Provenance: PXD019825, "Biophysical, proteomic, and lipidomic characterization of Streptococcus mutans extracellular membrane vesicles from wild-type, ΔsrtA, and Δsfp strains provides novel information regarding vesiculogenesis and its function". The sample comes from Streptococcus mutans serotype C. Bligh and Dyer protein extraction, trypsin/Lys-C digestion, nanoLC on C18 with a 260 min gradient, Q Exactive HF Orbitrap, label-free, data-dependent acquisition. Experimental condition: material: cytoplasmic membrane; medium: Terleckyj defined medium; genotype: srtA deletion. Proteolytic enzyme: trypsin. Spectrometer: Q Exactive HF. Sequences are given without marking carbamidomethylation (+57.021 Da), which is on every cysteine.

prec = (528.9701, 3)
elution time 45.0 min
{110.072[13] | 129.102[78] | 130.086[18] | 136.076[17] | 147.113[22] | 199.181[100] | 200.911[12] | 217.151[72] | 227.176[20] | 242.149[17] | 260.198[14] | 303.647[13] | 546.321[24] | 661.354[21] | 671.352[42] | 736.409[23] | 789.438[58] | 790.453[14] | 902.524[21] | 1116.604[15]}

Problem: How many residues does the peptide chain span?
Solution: Residues: 14.

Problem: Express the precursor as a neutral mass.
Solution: Evaluating 3 × (m/z − 1.00728) gives 1583.888 Da.

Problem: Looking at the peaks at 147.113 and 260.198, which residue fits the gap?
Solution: The residue mass of leucine or isoleucine (L/I) is 113.084, which matches the gap of 113.085.

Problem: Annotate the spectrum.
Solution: y1 147.113; y2 260.198; y5 546.321; y6 661.354; y7 789.438; y8 902.524; y13^2 736.409; b2 227.176; y1-18 129.102; y1-17 130.086; y12-17^2 671.352; a2 199.181; internal-LQ 242.149

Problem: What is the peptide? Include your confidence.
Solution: ILQNDVIKDTNAIK
Estimated confidence: confident
Next best: nothing close

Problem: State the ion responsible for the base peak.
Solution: The peak at m/z 199.181 is assigned to a2, which represents the first 2 residues (IL), charge 1+, minus CO.

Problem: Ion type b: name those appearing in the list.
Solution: b2.

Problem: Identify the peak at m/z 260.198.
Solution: m/z 260.198 is identified as y2, representing the last 2 residues (IK), charge 1+.

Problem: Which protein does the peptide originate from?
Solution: Siderophore ABC transporter substrate-binding protein (IGS65_003235, A0AAX1K482), residues 289 to 302.